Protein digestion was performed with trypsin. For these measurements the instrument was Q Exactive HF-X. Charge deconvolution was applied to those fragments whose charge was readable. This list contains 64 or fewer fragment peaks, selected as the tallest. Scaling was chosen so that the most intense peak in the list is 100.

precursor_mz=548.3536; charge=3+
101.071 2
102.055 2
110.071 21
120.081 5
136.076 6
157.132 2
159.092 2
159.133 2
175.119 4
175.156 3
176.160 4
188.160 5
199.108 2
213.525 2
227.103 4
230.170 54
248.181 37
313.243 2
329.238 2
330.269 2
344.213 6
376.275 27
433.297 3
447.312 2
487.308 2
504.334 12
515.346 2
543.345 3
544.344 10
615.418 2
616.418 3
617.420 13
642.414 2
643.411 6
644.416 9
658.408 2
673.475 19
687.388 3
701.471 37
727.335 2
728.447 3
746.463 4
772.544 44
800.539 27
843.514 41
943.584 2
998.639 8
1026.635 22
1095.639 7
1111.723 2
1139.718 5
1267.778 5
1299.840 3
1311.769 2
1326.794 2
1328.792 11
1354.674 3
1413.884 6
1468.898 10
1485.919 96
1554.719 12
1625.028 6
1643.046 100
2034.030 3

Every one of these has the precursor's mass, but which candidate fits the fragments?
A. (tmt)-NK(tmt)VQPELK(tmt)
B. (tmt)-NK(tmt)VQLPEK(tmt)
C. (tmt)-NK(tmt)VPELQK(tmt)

The answer is (tmt)-NK(tmt)VPELQK(tmt), option C.

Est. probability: 99%
Ion assignments: imm Q 101.071 | imm E 102.055 | cleaved tag 230.170 | b1 344.213 | y1 376.275 | y2-NH3 487.308 | y2 504.334 | y3 617.420 | a2 673.475 | b2 701.471 | y4-H2O 728.447 | y4 746.463 | a3 772.544 | b3 800.539 | y5 843.514 | a5 998.639 | b5 1026.635 | a6 1111.723 | b6 1139.718 | b7 1267.778 | y7 1299.840 | precursor 1643.046